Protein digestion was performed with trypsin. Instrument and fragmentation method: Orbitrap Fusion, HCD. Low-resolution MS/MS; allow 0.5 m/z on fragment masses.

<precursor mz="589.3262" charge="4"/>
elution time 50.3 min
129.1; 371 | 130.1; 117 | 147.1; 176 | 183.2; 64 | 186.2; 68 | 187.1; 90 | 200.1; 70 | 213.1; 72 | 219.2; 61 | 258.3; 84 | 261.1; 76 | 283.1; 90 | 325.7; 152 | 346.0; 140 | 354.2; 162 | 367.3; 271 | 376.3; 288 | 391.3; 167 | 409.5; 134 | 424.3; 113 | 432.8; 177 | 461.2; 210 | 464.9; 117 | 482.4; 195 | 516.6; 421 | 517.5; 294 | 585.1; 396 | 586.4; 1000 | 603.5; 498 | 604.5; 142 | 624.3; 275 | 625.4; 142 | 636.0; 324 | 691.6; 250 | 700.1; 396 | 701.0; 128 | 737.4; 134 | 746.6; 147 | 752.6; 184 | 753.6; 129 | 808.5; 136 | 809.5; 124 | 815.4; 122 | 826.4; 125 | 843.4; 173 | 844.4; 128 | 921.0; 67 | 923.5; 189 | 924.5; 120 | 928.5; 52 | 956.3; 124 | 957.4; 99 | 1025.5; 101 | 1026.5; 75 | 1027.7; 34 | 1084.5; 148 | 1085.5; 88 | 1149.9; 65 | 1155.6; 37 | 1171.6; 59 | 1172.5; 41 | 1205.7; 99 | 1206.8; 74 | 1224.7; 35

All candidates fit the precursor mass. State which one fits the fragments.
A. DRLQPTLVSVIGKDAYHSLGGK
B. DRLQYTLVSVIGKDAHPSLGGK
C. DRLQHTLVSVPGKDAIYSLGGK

Answer: C, DRLQHTLVSVPGKDAIYSLGGK. Totals of matched b and y ions: 8 for A, 6 for B and 19 for C.

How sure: 99%
What each peak is:
y12++ 603.5
b14+++ 516.6
prec-H2O++++ 585.1
y1-H2O+ 129.1
b6++ 376.3
y6+ 624.3
y5+ 461.2
b8++ 482.4
y9+ 923.5
b7++ 432.8
y1+ 147.1
b5++ 325.7
y6+ isotope 625.4
y8+ 808.5
y7+ 737.4
y9+ isotope 924.5
y14+++ 464.9
y12+ 1205.7
y2-NH3+ 187.1
y3+ 261.1
y12+ isotope 1206.8
y2-H2O+ 186.2